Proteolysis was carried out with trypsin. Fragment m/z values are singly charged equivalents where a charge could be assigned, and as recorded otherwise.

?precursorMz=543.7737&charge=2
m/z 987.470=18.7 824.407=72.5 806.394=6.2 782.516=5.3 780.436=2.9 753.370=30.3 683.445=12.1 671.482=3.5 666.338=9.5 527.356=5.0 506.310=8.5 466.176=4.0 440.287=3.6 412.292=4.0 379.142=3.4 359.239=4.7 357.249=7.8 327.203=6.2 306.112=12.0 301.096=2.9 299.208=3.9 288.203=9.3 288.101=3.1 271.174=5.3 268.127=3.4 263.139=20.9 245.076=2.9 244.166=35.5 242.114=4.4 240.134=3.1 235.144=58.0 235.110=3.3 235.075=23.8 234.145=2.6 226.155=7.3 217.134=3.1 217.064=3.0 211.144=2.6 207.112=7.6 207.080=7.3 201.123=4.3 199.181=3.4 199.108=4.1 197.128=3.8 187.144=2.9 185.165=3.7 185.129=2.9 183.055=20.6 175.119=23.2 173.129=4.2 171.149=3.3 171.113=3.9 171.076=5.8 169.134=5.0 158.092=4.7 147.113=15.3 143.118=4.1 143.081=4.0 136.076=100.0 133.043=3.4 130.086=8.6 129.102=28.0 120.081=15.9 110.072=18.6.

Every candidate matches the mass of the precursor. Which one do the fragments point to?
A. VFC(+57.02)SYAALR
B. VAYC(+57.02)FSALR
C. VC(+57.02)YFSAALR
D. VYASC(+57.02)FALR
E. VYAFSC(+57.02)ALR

D, i.e. VYASC(+57.02)FALR. The counts of b and y ions that match are 4 for A, 6 for B, 4 for C, 9 for D and 7 for E.

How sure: very high, 99%
Peak labels: [(136.076, "Imm-Y"), (824.407, "y7"), (235.144, "a2"), (753.370, "y6"), (175.119, "y1"), (263.139, "b2"), (987.470, "y8"), (120.081, "Imm-F"), (666.338, "y5"), (288.203, "y2"), (506.310, "y4"), (806.394, "y7-H2O"), (271.174, "y2-NH3"), (359.239, "y3"), (158.092, "y1-NH3"), (466.176, "ASC(+57.02)F internal"), (379.142, "C(+57.02)FA internal"), (133.043, "Imm-C(cam)"), (185.129, "AL internal")]